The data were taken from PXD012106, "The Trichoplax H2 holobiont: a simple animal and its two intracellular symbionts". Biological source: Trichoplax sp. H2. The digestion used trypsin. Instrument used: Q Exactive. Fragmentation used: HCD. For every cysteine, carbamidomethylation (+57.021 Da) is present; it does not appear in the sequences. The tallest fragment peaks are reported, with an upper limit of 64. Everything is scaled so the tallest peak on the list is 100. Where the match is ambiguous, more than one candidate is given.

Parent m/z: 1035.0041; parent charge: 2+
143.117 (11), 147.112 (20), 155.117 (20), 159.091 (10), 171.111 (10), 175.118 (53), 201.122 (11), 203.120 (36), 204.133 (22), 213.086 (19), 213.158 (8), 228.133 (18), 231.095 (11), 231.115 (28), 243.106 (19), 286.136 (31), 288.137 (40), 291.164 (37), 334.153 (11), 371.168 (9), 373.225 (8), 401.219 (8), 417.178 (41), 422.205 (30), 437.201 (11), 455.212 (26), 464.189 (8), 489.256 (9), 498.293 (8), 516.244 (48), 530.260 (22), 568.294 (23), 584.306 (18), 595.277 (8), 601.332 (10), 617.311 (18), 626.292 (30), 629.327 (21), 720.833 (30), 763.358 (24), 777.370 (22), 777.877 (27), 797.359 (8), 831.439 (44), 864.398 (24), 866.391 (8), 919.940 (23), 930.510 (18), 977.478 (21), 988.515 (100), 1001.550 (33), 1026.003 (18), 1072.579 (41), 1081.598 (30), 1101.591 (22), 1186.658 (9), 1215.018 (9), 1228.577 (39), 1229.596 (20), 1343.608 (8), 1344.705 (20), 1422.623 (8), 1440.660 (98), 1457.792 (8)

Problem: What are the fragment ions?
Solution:
| m/z | ion |
|---|---|
| 147.11 | y1 |
| 204.13 | y2 |
| 291.16 | y3 |
| 422.21 | y4 |
| 626.29 | y6 |
| 763.36 | y7 |
| 864.40 | y8 |
| 977.48 | y9 |
| 1228.58 | y12 |
| 1343.61 | y13 |
| 1440.66 | y14 |
| 720.83 | y14++ |
| 777.37 | y15++ |
| 919.94 | y18++ |
| 231.12 | b2 |
| 288.14 | b3 |
| 401.22 | b4 |
| 516.24 | b5 |
| 629.33 | b6 |
| 203.12 | a2 |
| 373.23 | a4 |
| 601.33 | a6 |
| 143.12 | internal GL-CO |
| 171.11 | internal GL |
| 213.09 | internal PD |
| 286.14 | internal GLD |
| 417.18 | internal MGLD |
| 464.19 | internal PDGGH |
| 489.26 | internal HLTH |
| 777.88 | y15++ isotope |

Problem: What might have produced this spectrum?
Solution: VMGLDLPDGGHLTHGFMSGK
Posterior probability: 0.99
Not ruled out: none found

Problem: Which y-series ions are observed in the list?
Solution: y1, y2, y3, y4, y6, y7, y8, y9, y12, y13, y14, y15 and y18.